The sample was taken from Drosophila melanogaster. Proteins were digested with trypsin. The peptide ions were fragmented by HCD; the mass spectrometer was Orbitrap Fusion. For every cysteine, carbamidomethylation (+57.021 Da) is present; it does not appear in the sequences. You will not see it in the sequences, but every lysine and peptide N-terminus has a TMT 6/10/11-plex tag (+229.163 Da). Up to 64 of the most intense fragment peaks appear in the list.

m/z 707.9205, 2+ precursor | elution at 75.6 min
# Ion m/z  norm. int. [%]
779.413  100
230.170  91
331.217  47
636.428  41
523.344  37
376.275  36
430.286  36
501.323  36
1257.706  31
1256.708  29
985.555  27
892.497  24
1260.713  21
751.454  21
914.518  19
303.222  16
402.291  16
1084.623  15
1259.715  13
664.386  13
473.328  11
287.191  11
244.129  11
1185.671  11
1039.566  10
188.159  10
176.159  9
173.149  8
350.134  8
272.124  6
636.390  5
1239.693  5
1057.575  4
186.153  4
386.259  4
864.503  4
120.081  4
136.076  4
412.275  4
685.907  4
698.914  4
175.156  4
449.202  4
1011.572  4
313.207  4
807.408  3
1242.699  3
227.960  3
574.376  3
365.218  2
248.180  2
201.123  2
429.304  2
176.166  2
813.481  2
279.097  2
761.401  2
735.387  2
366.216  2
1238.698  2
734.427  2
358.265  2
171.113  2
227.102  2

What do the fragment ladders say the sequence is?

Precursor record: m/z 707.9205 | charge 2+ | neutral mass 1413.826 Da.

y ions read from the C-terminal end; the starting point is water plus a proton (19.018):
y1 376.275: +357.257 = K(+229.16)
y2 523.344: +147.069 = F
y3 636.428: +113.084 = L/I
y4 751.454: +115.026 = D
y5 914.518: +163.064 = Y
y6 985.555: +71.037 = A
y7 1084.623: +99.068 = V
Final y -> MH+: 330.21 = T with the terminal +229.16

b ladder (N-terminus first), start = proton (1.007):
b1 331.217: +330.210 = T with the terminal +229.16
b2 430.286: +99.069 = V
b3 501.323: +71.037 = A
b4 664.386: +163.063 = Y
b5 779.413: +115.027 = D
b6 892.497: +113.084 = L/I
b7 1039.566: +147.069 = F
Subtract the last b ion from the whole peptide (MH+, less water): 357.26 = K(+229.16)

The match is TVAYDIFK (calculated mass 1413.827 Da). The steps do not tell L from I, so the letters chosen there are not shown by the ladders.

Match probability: 99%
Ion assignments: 376.275 (y1), 523.344 (y2), 636.428 (y3), 751.454 (y4), 914.518 (y5), 985.555 (y6), 1084.623 (y7), 331.217 (b1), 430.286 (b2), 501.323 (b3), 664.386 (b4), 779.413 (b5), 892.497 (b6), 1039.566 (b7), 358.265 (y1-H2O), 734.427 (y4-NH3), 412.275 (b2-H2O), 761.401 (b5-H2O), 303.222 (a1), 402.291 (a2), 473.328 (a3), 636.390 (a4), 864.503 (a6), 1011.572 (a7), 698.914 (precursor-H2O^2), 171.113 (int. VA), 279.097 (int. YD), 350.134 (int. AYD), 449.202 (int. VAYD), 120.081 (Imm-F), 136.076 (Imm-Y), 230.170 (tag ion)